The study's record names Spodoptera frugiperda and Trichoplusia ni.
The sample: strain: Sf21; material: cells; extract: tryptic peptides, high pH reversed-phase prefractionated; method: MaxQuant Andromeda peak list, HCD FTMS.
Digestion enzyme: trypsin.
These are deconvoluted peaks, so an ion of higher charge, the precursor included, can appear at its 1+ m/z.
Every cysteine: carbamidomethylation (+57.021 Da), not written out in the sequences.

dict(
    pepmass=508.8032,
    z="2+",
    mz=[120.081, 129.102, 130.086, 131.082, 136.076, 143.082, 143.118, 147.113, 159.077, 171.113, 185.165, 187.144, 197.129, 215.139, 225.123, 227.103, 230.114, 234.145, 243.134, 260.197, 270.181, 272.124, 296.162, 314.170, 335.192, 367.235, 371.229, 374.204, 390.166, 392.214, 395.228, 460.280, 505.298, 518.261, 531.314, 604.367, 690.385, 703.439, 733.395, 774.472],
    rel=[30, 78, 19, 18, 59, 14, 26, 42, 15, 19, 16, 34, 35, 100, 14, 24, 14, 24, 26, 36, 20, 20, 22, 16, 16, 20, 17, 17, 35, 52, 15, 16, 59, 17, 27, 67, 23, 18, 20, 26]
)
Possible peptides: {"ELAVVIGTSK": "99%"}
Elemental formula: C45H81N11O15
Mass error: +0.5 ppm
Measured neutral mass: 1015.592 Da
Residues whose order the peaks leave open: E1-L2
Peaks accounted for: 129.102 -> y1-H2O, 130.086 -> y1-NH3, 131.082 -> GT-CO internal, 143.118 -> AV-CO internal, 147.113 -> y1, 159.077 -> GT internal, 171.113 -> AV internal, 215.139 -> a2, 225.123 -> b2-H2O, 234.145 -> y2, 243.134 -> b2, 270.181 -> AVV internal, 296.162 -> b3-H2O, 314.170 -> b3, 335.192 -> y3, 371.229 -> VIGT internal, 374.204 -> y4-H2O, 392.214 -> y4, 395.228 -> b4-H2O, 505.298 -> y5, 604.367 -> y6, 703.439 -> y7, 774.472 -> y8